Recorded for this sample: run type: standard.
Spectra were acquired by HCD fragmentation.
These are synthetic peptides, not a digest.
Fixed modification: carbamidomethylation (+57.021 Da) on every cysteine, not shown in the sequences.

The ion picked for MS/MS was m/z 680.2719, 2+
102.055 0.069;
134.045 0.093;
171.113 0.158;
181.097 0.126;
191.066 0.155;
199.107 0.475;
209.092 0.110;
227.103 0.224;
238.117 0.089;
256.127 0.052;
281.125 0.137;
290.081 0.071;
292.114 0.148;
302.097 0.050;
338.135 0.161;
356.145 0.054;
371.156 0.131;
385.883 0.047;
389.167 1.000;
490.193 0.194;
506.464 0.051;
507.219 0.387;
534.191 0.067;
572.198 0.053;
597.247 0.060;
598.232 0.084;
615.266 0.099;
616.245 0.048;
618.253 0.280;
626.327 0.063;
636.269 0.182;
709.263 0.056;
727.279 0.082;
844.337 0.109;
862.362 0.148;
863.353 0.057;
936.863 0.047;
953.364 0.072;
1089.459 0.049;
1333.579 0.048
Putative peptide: EPECTQPEPTGD
Probability correct: 99%
Not ruled out: nothing close
Formula: C54H82N14O25S | Monoisotopic mass: 1358.5296 Da | Neutral mass: 1358.529 Da | Order not fixed by the main ion series: E1-P2, C4-Q6, P7-E8
Peak assignments: 134.05: y(1) +D, 191.07: y(2) +G, 292.11: y(3) +T, 389.17: y(4) +P, 615.27: y(6) +PE, 227.10: b(2) +EP, 356.15: b(3) +E, 371.16: y(4)-H2O, 597.25: y(6)-H2O, 209.09: b(2)-H2O, 338.14: b(3)-H2O, 727.28: b(6)-H2O, 953.36: b(8)-H2O, 102.06: a(1), 199.11: a(2), 238.12: int(PTG-H2O), 256.13: int(PTG), 290.08: int(EC)